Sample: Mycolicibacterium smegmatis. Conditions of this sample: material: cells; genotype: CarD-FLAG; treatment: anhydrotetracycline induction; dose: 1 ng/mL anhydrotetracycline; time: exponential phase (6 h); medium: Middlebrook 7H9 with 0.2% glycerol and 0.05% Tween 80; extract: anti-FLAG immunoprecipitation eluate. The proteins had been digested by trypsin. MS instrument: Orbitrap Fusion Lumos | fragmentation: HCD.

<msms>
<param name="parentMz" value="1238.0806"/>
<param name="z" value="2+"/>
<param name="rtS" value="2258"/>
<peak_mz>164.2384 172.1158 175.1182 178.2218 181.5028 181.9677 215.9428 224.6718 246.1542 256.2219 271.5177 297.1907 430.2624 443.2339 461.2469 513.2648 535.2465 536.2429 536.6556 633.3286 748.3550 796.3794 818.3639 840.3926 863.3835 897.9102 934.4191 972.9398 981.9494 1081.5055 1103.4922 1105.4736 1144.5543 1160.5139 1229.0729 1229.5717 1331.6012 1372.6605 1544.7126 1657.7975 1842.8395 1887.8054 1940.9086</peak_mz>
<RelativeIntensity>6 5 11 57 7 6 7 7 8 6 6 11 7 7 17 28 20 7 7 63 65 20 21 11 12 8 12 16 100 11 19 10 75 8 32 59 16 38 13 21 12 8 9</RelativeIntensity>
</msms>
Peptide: PAKTDPADLGDVEPLADDTASQAR with a sodium ion in place of a proton (+21.982 Da) (unlocalised) [0.90]
From protein: Uncharacterized protein (MSMEI_5730, I7GFU6) | Position in protein: 2-25 | Species: Mycolicibacterium smegmatis | Precursor neutral mass: 2474.147 Da
Peak assignments: [(1144.5543, "y11"), (748.3550, "y7"), (633.3286, "y6"), (1229.5717, "parent-NH3²⁺"), (1372.6605, "y13"), (1229.0729, "parent-H2O²⁺"), (818.3639, "b8"), (1657.7975, "y16"), (535.2465, "b5"), (1103.4922, "b11"), (461.2469, "y4"), (1331.6012, "b13"), (1544.7126, "y15"), (934.4191, "y9"), (863.3835, "y8"), (1842.8395, "b18"), (175.1182, "y1"), (297.1907, "b3"), (1940.9086, "y19"), (246.1542, "y2"), (443.2339, "y4-H2O")]